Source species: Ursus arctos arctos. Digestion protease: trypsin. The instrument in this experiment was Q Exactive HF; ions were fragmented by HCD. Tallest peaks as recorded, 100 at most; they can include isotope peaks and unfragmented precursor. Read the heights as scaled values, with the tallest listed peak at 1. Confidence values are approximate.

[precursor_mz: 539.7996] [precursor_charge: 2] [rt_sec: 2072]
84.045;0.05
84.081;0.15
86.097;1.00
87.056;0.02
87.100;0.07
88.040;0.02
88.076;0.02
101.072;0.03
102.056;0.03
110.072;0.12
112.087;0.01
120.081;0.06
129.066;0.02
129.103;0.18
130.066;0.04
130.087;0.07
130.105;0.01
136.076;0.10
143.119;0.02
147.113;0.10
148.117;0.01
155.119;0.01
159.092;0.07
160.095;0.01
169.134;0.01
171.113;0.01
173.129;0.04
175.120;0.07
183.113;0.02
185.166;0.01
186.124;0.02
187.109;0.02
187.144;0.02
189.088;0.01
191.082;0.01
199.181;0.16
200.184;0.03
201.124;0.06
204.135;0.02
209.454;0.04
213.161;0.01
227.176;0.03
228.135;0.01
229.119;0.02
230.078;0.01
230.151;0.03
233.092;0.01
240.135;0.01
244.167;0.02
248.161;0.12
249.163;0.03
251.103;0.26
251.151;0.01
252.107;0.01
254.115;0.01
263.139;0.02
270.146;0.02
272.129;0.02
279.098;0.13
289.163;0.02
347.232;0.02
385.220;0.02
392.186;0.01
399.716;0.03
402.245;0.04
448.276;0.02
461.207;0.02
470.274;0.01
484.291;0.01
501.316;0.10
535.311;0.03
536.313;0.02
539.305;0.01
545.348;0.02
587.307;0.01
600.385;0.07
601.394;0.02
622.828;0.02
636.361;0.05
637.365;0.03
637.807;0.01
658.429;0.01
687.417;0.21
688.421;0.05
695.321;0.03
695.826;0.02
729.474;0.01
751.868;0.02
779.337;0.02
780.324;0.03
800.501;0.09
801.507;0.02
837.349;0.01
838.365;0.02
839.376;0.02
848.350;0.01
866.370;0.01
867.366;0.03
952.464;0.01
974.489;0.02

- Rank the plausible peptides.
  * DYLSVVLNR 0.99

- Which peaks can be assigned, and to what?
  - 86.10: L/I immonium
- 87.06: N immonium
- 87.10: L/I immonium M+1
- 88.04: a1
- 112.09: R-NH3 immonium
- 136.08: Y immonium
- 173.13: internal LS-CO
- 175.12: y1
- 183.11: internal LS-H2O
- 185.17: internal VL-CO
- 187.11: internal SV
- 201.12: internal LS
- 213.16: internal VL
- 228.14: internal LN
- 251.10: a2
- 252.11: a2 M+1
- 279.10: b2
- 289.16: y2
- 385.22: y3-NH3
- 392.19: b3
- 402.25: y3
- 461.21: b4-H2O
- 484.29: y4-NH3
- 501.32: y4
- 600.39: y5
- 601.39: y5 M+1
- 687.42: y6
- 688.42: y6 M+1
- 800.50: y7
- 801.51: y7 M+1